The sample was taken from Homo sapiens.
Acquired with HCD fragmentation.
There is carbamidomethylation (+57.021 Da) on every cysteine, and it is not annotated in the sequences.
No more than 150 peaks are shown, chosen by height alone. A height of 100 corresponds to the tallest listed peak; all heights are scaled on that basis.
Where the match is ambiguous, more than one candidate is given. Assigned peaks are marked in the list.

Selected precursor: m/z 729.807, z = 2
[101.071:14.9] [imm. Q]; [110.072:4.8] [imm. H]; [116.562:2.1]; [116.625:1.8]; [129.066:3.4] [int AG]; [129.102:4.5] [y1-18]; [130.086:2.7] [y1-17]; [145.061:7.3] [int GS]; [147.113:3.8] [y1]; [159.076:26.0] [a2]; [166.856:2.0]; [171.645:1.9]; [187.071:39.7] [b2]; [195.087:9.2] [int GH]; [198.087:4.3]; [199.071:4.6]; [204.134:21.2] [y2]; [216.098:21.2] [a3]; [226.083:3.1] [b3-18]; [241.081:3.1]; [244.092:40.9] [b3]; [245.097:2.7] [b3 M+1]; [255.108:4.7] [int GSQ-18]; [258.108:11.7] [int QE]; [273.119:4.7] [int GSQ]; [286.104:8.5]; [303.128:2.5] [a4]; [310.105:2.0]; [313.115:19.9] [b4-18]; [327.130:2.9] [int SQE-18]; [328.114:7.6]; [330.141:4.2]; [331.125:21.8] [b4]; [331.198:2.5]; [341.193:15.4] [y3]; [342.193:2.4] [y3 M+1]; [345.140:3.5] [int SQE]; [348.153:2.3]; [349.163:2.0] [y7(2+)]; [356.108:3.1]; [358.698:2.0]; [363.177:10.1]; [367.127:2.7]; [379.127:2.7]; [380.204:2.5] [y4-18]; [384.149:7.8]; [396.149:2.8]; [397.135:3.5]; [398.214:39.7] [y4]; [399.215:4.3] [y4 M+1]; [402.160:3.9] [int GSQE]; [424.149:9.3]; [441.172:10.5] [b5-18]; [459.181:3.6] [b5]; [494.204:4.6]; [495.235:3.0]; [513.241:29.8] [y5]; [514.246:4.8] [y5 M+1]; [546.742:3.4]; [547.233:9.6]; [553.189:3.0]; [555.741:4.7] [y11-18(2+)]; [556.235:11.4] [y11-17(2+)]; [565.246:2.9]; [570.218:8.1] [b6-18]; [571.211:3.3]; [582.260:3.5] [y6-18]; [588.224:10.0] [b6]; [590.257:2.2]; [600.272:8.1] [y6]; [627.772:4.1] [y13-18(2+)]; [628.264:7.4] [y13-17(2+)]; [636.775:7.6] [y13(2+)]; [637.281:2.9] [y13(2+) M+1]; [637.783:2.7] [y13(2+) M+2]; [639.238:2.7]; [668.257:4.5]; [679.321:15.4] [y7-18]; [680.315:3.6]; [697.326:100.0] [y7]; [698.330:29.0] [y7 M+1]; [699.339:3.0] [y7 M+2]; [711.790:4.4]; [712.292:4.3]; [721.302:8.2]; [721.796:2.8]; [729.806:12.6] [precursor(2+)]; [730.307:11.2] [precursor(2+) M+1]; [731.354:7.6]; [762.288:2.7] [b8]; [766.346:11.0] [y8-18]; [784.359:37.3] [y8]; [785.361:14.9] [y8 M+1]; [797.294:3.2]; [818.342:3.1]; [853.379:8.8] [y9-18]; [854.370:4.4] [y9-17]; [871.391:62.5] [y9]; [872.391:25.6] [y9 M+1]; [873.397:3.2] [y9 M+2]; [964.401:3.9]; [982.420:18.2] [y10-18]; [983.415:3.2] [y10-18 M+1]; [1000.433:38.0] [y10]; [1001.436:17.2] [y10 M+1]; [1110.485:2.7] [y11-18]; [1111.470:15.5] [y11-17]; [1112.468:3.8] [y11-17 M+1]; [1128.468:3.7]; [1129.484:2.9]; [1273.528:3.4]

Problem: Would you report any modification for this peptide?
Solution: Yes. Mods: deamidation on N11.

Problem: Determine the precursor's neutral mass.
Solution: That works out to 1457.599 Da: (m/z − 1.00728) × 2.

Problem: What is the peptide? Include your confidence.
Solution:
1. DAGSQESSPSN(deam)GHGK [near certain]